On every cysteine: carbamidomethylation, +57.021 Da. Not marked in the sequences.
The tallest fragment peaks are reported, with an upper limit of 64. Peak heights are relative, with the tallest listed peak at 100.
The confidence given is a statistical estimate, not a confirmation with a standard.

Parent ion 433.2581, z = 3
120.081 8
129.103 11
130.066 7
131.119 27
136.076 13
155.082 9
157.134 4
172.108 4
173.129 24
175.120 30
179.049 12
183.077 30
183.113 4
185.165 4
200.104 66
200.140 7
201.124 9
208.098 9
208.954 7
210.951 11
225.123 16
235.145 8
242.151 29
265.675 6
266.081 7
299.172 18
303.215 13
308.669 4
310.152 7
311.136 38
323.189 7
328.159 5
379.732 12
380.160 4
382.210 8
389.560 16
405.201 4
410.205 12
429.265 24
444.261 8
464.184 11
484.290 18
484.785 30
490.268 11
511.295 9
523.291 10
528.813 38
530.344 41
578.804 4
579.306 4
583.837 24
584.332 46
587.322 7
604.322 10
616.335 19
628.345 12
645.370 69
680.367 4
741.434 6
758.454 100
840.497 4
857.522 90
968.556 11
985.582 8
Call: IQAQVLDNLKR, secure, 99%
Monoisotopic mass: 1296.7514 Da; Precursor mass error: +0.8 ppm; Share of listed intensity explained: 66%; Bonds covered: 8 of 10; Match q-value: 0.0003; Stretches of unproven order: I1-Q2, N8-L9
Assigned peaks:
  175.12 y1
  303.22 y2
  530.34 y4
  265.68 y4²⁺
  645.37 y5
  323.19 y5²⁺
  758.45 y6
  379.73 y6²⁺
  857.52 y7
  429.27 y7²⁺
  985.58 y8
  528.81 y9²⁺
  242.15 b2
  200.14 y3-NH3²⁺
  628.35 y5-NH3
  741.43 y6-NH3
  840.50 y7-NH3
  968.56 y8-NH3
  484.29 y8-H2O²⁺
  484.79 y8-NH3²⁺
  583.84 y10-H2O²⁺
  584.33 y10-NH3²⁺
  225.12 b2-NH3
  523.29 b5-NH3
  172.11 int. QA-CO
  200.10 int. QA
  299.17 int. AQV

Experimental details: The peptides result from digestion with trypsin. Fragmentation was carried out by HCD, with Q Exactive as the instrument.